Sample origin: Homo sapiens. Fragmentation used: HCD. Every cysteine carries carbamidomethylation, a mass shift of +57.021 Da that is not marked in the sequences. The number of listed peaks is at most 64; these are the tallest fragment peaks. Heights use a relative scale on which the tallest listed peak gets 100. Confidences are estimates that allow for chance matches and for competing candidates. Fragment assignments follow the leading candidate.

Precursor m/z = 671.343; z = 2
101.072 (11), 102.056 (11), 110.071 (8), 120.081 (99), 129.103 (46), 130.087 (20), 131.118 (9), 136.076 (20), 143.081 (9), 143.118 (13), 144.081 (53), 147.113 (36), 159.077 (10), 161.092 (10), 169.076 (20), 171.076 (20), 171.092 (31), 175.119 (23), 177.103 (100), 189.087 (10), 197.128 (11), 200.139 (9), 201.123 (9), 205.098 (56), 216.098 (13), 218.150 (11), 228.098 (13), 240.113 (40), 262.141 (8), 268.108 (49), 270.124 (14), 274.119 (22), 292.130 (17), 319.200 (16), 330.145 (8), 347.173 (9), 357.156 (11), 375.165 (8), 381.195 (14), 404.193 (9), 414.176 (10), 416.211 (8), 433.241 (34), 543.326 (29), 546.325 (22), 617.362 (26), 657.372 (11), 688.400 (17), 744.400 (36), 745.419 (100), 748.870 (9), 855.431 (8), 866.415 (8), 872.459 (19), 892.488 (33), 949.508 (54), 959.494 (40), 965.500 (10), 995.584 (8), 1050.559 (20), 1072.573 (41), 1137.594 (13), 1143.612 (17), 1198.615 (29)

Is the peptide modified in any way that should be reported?
Modifications to report: none.

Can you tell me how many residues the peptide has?
Residue count: 14.

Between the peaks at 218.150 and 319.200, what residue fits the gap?
The match is threonine (T): gap 101.050, residue mass 101.048.

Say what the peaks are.
147.11: y1 +K, 218.15: y2 +A, 319.20: y3 +T, 433.24: y4 +N, 546.33: y5 +I, 617.36: y6 +A, 688.40: y7 +A, 745.42: y8 +G, 892.49: y9 +F, 949.51: y10 +G, 1050.56: y11 +T, 1137.59: y12 +S, 205.10: b2 +GF, 292.13: b3 +S, 129.10: y1-H2O, 130.09: y1-NH3, 200.14: y2-H2O, 201.12: y2-NH3, 416.21: y4-NH3, 274.12: b3-H2O, 375.17: b4-H2O, 177.10: a2, 143.08: internal AA, 159.08: internal TG, 161.09: internal ST-CO, 171.08: internal ST-H2O, 189.09: internal ST, 216.10: internal NT, 347.17: internal FGAA, 120.08: Imm-F

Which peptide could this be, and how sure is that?
GFSTGFGAAINTAK (0.99)